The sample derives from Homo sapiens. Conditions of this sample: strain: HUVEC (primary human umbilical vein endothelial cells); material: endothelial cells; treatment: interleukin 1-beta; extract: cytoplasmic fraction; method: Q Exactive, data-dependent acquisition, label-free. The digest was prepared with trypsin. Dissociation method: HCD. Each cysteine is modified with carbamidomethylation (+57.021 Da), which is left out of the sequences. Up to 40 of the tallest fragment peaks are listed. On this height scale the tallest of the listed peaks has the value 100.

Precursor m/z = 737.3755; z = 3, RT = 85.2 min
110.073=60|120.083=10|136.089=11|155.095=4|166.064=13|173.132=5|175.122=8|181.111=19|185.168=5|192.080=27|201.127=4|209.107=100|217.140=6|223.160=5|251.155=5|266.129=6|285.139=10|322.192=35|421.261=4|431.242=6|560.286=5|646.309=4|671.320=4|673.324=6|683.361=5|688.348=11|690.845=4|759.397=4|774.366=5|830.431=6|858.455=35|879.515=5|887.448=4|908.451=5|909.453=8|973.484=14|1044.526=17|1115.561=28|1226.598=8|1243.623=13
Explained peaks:
m/z 175.122: y(1)
m/z 209.107: b(2)
m/z 322.192: b(3)
m/z 421.261: b(4)
m/z 683.361: b(6)
m/z 830.431: b(7)
m/z 690.845: b(12)++
m/z 181.111: a(2)
m/z 223.160: int(HL-CO)
m/z 251.155: int(HL)
m/z 266.129: int(HQ)
m/z 285.139: int(FH)
m/z 110.073: immonium H
m/z 120.083: immonium F
ID: AHLVFDFHQAVDGLQEVQR isolated at M+1 (0.40) or AHLVFDFHQ(+0.98)AVDGLQEVQR (0.25) or AHLVFDFHQAVDGLQ(+0.98)EVQR (0.15) or AHLVFDFHQAVDGLQEVQ(+0.98)R (0.15)
Protein: Adenylosuccinate synthetase isozyme 1 (ADSS1, Q8N142)
Residues: 134-152
Organism: Homo sapiens
Measured neutral mass: 2209.105 Da (M+1 peak)